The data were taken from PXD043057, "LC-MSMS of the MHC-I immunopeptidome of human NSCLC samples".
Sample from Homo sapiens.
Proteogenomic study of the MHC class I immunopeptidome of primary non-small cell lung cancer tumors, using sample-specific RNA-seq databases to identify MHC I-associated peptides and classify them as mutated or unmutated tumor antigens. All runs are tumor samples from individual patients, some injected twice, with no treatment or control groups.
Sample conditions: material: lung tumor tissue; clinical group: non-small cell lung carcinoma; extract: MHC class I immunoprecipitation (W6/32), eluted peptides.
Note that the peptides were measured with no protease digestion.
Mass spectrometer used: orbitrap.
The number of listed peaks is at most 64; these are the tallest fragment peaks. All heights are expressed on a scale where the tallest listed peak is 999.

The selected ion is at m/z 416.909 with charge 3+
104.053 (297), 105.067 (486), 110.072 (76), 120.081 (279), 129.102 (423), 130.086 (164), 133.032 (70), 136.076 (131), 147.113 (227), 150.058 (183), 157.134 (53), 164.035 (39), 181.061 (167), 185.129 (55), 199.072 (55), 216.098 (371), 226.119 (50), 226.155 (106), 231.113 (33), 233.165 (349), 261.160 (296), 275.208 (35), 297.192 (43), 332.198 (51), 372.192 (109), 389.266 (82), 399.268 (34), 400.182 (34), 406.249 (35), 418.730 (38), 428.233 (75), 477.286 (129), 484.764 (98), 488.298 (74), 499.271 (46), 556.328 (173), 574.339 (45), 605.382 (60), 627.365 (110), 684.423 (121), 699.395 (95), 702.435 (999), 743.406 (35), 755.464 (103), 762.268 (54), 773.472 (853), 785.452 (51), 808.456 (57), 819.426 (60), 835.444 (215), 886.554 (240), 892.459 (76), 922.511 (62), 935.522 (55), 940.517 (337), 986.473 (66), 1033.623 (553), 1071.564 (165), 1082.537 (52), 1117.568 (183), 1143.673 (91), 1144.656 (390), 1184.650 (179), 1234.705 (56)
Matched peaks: 147.113 (y1) | 275.208 (y2) | 406.249 (y3) | 477.286 (y4) | 605.382 (y5) | 702.435 (y6) | 773.472 (y7) | 886.554 (y8) | 1033.623 (y9) | 216.098 (b2) | 129.102 (y1-H2O) | 130.086 (y1-NH3) | 1144.656 (y10-NH3) | 199.072 (b2-NH3) | 157.134 (LA-CO internal) | 185.129 (LA internal) | 226.155 (PK internal) | 233.165 (FL-CO internal) | 261.160 (FL internal) | 297.192 (APK internal) | 332.198 (FLA internal) | 428.233 (PKAM internal) | 556.328 (PKAMK internal) | 104.053 (immonium M) | 120.081 (immonium F)
Sequence: SQFLAPKAMKK
ID confidence: high
Mods: none | Calculated mass: 1247.7060 Da | Bond coverage: 9 of 10 | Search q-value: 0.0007 | Organism: Homo sapiens